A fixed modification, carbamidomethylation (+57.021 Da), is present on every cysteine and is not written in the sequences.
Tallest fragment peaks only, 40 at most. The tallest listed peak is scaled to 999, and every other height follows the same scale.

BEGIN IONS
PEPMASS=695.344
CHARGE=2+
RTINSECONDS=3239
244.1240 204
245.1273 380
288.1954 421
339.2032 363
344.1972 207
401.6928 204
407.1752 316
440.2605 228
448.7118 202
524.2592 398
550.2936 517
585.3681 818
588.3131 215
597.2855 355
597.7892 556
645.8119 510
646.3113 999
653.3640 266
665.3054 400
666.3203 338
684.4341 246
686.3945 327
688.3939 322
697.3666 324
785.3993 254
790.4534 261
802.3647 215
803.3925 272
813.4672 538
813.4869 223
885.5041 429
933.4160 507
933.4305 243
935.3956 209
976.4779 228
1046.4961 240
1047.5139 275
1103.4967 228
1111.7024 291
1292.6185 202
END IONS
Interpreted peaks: 288.1954 -> y2; 344.1972 -> b3; 401.6928 -> y6²⁺; 550.2936 -> y4; 588.3131 -> b5; 597.2855 -> y9²⁺; 645.8119 -> y10²⁺; 802.3647 -> y6; 933.4305 -> y7; 1046.4961 -> y8
Peptide call: VPFLMHDFDLR, confident
Modified residues: none | Molecular formula: C65H96N16O16S | Explained intensity: 23% | Backbone bonds with an ion: 7 of 10 | Residues the ladder does not order: H6-D7, F8-D9, L10-R11

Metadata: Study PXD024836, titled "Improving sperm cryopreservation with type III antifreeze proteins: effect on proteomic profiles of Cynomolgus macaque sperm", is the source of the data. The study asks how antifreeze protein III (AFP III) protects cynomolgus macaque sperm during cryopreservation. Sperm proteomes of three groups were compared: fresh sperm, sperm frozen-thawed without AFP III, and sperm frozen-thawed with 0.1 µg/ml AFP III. Sample conditions: organism: Macaca fascicularis; material: sperm. Enzymatic digestion was performed using trypsin. Note that the instrument was timsTOF Pro.